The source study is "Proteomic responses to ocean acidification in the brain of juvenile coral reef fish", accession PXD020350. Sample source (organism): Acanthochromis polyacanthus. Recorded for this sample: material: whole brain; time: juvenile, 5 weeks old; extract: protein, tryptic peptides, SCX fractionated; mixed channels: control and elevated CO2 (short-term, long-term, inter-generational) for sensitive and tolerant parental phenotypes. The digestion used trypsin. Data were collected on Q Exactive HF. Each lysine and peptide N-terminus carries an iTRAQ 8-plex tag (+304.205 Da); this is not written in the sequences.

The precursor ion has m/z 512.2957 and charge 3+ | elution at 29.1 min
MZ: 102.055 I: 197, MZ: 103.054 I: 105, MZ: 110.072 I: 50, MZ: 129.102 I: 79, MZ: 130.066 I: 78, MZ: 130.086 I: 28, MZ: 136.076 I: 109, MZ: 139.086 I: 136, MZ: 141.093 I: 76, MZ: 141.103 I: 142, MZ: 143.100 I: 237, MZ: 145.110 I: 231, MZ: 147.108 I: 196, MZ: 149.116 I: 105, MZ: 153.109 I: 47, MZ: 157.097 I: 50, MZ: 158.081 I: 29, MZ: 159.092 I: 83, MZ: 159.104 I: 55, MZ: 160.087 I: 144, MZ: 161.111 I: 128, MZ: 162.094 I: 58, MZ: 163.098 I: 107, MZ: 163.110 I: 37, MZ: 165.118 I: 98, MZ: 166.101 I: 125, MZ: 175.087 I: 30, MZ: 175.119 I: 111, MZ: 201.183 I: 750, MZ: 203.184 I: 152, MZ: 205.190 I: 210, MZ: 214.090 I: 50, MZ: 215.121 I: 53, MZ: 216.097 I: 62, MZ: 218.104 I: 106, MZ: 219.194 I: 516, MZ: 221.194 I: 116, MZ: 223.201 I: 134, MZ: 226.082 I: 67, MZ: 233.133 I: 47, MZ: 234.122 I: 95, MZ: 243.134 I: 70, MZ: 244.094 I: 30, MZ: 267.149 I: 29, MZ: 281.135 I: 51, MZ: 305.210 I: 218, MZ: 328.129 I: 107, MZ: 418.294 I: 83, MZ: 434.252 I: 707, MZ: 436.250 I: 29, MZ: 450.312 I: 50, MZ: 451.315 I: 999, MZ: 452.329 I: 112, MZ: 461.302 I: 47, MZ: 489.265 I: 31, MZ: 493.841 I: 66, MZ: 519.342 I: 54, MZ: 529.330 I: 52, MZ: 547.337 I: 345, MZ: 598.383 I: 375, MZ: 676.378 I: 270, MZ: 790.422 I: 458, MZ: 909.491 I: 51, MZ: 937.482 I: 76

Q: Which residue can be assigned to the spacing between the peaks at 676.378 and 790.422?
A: Gap 114.044: asparagine (N), residue mass 114.043.

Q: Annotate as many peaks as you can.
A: {"y1 +K": 451.315, "y2 +F": 598.383, "b1 +E": 434.252, "b2 +L": 547.337, "b3 +E": 676.378, "b4 +N": 790.422, "b5 +F": 937.482, "b2-H2O": 529.330, "a2": 519.342, "a5": 909.491, "immonium E": 102.055, "whole tag": 305.210}

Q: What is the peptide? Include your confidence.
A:
#1 ELENFFK (0.99)